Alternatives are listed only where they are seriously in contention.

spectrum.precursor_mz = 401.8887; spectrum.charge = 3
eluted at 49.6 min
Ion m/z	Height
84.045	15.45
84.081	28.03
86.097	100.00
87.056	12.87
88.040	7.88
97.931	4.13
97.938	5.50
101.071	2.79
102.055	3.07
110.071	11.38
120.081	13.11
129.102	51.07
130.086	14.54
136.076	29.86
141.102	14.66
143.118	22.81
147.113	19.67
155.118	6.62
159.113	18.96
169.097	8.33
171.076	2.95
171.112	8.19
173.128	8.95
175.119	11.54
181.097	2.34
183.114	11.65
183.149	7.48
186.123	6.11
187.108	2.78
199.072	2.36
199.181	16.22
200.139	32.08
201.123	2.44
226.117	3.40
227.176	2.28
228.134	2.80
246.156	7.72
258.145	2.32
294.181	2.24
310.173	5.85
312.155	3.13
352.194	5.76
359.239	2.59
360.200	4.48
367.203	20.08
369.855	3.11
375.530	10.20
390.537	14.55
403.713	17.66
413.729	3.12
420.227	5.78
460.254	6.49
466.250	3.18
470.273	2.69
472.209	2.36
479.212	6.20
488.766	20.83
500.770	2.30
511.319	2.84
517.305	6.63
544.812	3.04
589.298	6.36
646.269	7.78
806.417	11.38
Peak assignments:
  84.081 K-NH3 immonium
  86.097 L/I immonium
  87.056 a1
  129.102 y1-H2O
  130.086 y1-NH3
  147.113 y1
  200.139 a2
  228.134 b2
  258.145 internal-GLS
  360.200 y5^2
  403.713 y6^2
  420.227 y3
  460.254 y7^2
  488.766 y8^2
  806.417 y6
Top candidate: NLGLSNK(cam)C(cam)LK
Confidence: likely, 70%
Measured neutral mass: 1202.644 Da

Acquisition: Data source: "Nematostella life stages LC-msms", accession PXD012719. The origin of the sample is Nematostella vectensis. Proteolysis was carried out with trypsin. Fragmentation was carried out by HCD, with Q Exactive as the instrument.